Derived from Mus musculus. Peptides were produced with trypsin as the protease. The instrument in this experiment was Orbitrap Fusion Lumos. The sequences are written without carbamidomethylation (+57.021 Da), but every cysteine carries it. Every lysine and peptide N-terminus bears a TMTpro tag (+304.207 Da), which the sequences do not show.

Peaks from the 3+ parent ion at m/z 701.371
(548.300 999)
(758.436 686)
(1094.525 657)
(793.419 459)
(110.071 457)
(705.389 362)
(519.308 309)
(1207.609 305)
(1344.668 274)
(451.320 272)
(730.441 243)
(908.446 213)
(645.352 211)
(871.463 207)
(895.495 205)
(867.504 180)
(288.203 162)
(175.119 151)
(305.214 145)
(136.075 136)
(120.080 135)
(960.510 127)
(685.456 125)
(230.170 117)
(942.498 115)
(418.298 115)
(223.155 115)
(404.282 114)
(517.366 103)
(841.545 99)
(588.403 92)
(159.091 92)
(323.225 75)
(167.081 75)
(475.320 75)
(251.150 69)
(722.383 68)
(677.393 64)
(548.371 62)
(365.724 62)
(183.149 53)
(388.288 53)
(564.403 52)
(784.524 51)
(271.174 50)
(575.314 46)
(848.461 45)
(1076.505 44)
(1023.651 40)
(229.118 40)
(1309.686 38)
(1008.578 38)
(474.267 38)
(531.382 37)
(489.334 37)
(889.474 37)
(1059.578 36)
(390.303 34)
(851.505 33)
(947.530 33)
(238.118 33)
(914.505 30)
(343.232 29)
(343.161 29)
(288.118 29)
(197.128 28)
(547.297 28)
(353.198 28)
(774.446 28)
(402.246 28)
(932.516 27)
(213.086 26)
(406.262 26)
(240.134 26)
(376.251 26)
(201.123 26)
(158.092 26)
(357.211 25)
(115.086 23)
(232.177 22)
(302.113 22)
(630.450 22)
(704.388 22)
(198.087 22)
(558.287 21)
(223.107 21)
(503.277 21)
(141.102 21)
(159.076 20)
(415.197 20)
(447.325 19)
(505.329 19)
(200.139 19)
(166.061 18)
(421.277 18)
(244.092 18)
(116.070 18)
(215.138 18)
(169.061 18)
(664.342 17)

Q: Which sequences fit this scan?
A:
- ENPIHIWDAFTGELR [0.99]

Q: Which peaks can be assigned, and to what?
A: b2 548.300, b4 758.436, y9 1094.525, y7 793.419, H immonium 110.071, y10 1207.609, y11 1344.668, a4 730.441, y8 908.446, b3 645.352, b5 895.495, a5 867.504, y2 288.203, y1 175.119, whole tag 305.214, F immonium 120.080, internal IH-CO 223.155, W immonium 159.091, internal IH 251.150, y6 722.383, y2-NH3 271.174, y5 575.314, y9-H2O 1076.505, b8 1309.686, b6 1008.578, y4 474.267, internal TGE 288.118, a1 406.262, y1-NH3 158.092, internal WD 302.113, y5-NH3 558.287, internal TG 159.076, internal IWD 415.197